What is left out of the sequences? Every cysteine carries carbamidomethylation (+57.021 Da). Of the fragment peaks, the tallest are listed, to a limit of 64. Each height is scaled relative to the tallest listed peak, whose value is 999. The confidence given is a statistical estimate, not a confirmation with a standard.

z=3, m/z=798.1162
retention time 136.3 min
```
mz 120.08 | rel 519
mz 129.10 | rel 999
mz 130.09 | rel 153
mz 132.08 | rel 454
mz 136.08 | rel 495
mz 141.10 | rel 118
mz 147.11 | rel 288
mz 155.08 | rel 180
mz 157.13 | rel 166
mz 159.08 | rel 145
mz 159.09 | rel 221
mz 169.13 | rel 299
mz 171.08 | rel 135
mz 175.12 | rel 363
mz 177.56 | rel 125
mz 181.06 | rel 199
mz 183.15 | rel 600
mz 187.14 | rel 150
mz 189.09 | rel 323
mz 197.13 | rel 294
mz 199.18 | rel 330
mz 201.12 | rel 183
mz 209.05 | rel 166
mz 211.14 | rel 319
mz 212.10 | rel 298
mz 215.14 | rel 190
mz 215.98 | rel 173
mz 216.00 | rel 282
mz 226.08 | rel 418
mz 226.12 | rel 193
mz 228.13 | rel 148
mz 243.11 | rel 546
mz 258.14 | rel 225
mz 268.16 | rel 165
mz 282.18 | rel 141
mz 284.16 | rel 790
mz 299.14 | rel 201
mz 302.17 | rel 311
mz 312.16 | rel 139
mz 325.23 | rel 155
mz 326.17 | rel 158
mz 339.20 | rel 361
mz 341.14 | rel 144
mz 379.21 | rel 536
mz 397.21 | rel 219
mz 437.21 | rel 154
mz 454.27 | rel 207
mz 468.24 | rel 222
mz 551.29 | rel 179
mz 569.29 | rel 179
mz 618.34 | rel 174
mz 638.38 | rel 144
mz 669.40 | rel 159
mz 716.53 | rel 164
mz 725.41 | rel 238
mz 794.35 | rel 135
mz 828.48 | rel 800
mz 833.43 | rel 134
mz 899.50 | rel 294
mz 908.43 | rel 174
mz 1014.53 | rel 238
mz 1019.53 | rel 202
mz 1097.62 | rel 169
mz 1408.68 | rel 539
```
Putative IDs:
  STIAPVKEITGPLADAPIQETIK | 90%
Modified residues: none
Elemental formula: C107H182N26O35
Bond coverage: 6 of 22
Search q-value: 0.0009
Observed mass: 2391.327 Da
Order taken from the database: S1-T2, A4-G11, P12-A16, P17-I18, Q19-I22
Fragment annotation: 129.10: y1-H2O, 130.09: y1-NH3, 147.11: y1, 171.08: b2-H2O, 189.09: b2, 284.16: b3-H2O, 302.17: b3, 618.34: y5, 828.48: y7, 1097.62: b11

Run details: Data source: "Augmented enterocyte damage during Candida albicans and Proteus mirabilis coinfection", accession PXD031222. Organisms in this study: Candida albicans and Proteus mirabilis HI4320. Sample conditions: strain: HI4320; medium: KBM cell culture medium; treatment: none (unconditioned medium); time: 5 h. Proteins were cut into peptides with trypsin. MS used: Q Exactive HF.